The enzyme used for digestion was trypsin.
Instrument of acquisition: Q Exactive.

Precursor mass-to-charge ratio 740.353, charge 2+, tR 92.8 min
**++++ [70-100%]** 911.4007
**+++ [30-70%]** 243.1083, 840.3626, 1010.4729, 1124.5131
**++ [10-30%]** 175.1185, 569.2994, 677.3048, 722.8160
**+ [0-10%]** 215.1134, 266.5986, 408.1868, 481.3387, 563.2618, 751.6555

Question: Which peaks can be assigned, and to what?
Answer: y1 175.12 | y4 563.26 | y5 677.30 | y6 840.36 | y7 911.40 | y8 1010.47 | y9 1124.51 | b3 243.11 | b6 569.30 | a3 215.11

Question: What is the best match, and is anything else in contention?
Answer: GGQLNVAYNC[+57.0215]IDR (confidence 99%)

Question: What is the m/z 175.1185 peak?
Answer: That peak, m/z 175.1185, is y1: the last residue (R), charge 1+.

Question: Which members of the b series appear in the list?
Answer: b3 and b6.

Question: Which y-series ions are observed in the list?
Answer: y1, y4, y5, y6, y7, y8 and y9.